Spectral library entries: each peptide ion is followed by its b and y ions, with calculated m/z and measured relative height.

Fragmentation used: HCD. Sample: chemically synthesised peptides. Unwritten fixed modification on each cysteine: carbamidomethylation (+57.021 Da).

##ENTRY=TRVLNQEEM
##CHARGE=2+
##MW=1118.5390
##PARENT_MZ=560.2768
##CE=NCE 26
No.	M/Z	Int. %	Annotation
1	150.058	77	y1
2	258.156	13	b2
3	279.101	19	y2
4	356.709	16	b6 2+
5	421.230	31	b7 2+
6	470.309	52	b4
7	485.751	24	b8 2+
8	584.352	48	b5
9	712.410	59	b6
10	841.453	100	b7
11	862.398	13	y7
12	970.495	73	b8

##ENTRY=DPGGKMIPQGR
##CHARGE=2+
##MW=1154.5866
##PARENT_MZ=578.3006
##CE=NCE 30
No.	M/Z	Int. %	Annotation
1	175.119	3	y1
2	213.087	2	b2
3	232.140	1	y2
4	270.108	1	b3
5	327.130	2	b4
6	443.750	2	y8 2+
7	455.225	1	b5
8	457.252	17	y4
9	472.261	5	y9 2+
10	520.787	100	y10 2+
11	570.336	7	y5
12	586.265	2	b6
13	699.349	2	b7
14	701.376	13	y6
15	829.471	2	y7
16	886.493	3	y8
17	943.514	4	y9

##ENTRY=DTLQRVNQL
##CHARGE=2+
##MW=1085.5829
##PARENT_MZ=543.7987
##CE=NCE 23
No.	M/Z	Int. %	Annotation
1	132.102	10	y1
2	217.082	40	b2
3	260.160	26	y2
4	307.666	1	b5 2+
5	330.166	9	b3
6	374.203	25	y3
7	379.219	1	y6 2+
8	414.222	16	b7 2+
9	435.761	36	y7 2+
10	458.225	7	b4
11	473.272	6	y4
12	478.251	100	b8 2+
13	486.285	3	y8 2+
14	614.326	27	b5
15	629.373	34	y5
16	713.394	58	b6
17	757.432	58	y6
18	827.437	53	b7
19	870.516	32	y7
20	955.496	21	b8

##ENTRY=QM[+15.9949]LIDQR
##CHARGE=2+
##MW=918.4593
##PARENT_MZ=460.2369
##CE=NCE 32
No.	M/Z	Int. %	Annotation
1	175.119	7	y1
2	266.148	1	y4 2+
3	276.101	5	b2
4	303.178	100	y2
5	322.690	1	y5 2+
6	389.185	1	b3
7	396.208	1	y6 2+
8	418.204	31	y3
9	502.269	1	b4
10	531.289	24	y4
11	617.296	1	b5
12	644.373	41	y5
13	791.408	2	y6